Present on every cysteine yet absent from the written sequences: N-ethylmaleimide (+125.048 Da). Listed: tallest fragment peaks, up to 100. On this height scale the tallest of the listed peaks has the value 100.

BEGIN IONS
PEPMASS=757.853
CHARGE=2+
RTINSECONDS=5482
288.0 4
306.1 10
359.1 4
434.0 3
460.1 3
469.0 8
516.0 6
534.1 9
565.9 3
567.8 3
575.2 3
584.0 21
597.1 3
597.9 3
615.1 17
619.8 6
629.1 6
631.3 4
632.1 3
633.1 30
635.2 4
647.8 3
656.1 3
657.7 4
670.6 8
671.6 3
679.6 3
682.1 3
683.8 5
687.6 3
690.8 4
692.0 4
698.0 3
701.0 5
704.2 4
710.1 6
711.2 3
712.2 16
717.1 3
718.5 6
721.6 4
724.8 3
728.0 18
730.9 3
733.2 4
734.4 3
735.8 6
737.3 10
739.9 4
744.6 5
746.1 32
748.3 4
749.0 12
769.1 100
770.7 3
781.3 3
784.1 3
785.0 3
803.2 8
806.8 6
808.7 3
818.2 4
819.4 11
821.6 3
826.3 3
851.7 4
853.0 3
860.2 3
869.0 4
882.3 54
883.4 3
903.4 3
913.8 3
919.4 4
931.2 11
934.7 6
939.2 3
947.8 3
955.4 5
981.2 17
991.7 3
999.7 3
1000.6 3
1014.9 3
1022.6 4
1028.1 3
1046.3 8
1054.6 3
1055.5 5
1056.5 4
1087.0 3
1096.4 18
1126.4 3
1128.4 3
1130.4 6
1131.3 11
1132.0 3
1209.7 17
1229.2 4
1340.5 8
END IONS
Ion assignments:
y6 769.1
y7 882.3
b7 746.1
b6 633.1
y4 584.0
b7-H2O 728.0
y9 1096.4
y8 981.2
b6-H2O 615.1
y10 or b11 1209.7
y5 712.2
precursor-H2O++ 749.0
b9 931.2
y2 or b3 306.1
b5 534.1
y11 or b12 1340.5
y11++ 670.6
y3 469.0
b10 1046.3
b8 803.2
b5-H2O 516.0
y7 13C 883.4
Best hit: SSMLDVLGQDYMR (prob. 99%)
Molecular formula: C63H103N17O22S2
Share of listed intensity explained: 58%
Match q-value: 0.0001
Precursor neutral mass: 1513.691 Da
Order not fixed by the main ion series: M3-L4, Y11-R13

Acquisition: Cleaved with trypsin. The peptide ions were fragmented by CID; the mass spectrometer was Orbitrap Fusion Lumos. Fragments were measured at unit resolution, so match them within 0.5 m/z.